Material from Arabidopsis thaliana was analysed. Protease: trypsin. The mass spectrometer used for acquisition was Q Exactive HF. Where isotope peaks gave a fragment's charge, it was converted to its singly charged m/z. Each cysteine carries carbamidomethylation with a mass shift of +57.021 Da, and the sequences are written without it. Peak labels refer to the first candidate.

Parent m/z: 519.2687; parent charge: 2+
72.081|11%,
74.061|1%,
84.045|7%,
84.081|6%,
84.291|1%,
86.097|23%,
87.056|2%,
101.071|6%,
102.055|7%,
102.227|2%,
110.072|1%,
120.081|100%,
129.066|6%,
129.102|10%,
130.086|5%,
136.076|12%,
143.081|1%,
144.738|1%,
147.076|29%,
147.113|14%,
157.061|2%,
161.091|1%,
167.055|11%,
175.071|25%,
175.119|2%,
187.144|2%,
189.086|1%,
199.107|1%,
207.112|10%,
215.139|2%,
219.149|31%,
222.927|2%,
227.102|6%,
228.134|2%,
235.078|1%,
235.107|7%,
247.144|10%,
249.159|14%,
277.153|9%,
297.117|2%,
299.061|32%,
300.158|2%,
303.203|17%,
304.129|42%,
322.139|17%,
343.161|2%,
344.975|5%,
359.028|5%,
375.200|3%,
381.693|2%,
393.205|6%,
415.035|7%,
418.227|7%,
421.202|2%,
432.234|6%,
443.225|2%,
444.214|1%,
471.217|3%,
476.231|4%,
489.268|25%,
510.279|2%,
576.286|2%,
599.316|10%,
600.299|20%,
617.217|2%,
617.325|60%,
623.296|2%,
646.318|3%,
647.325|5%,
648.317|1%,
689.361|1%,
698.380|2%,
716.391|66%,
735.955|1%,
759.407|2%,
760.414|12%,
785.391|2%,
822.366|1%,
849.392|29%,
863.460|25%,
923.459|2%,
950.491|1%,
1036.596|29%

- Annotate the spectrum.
  72.081 -> immonium V; 84.045 -> immonium Q-NH3; 84.081 -> immonium K-NH3; 101.071 -> immonium Q; 120.081 -> immonium F; 129.102 -> y1-H2O; 130.086 -> y1-NH3; 147.076 -> a2; 147.113 -> y1; 157.061 -> b2-H2O; 175.071 -> b2; 207.112 -> SF-CO internal; 219.149 -> FV-CO internal; 228.134 -> VQ internal; 235.107 -> SF internal; 247.144 -> FV internal; 300.158 -> y6-H2O^2; 303.203 -> y3; 304.129 -> b3-H2O; 322.139 -> b3; 343.161 -> ADGV internal; 375.200 -> FVQ internal; 418.227 -> y4; 421.202 -> b4; 432.234 -> y8^2; 489.268 -> y5; 599.316 -> y6-H2O; 600.299 -> y6-NH3; 617.325 -> y6; 698.380 -> y7-H2O; 716.391 -> y7; 863.460 -> y8; 950.491 -> y9

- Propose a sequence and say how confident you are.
  #1 SSFVQADGVK, very strong

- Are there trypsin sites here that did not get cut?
  No, none.

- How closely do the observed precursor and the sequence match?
  The theoretical m/z is 519.2667, which gives an error of +3.8 ppm.

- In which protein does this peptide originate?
  V-type proton ATPase subunit H (VHA-H, Q9LX65), residues 190 to 199; it is shared, with other genes numbering 6.

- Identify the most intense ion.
  m/z 120.081 is identified as immonium F, representing the immonium ion of phenylalanine.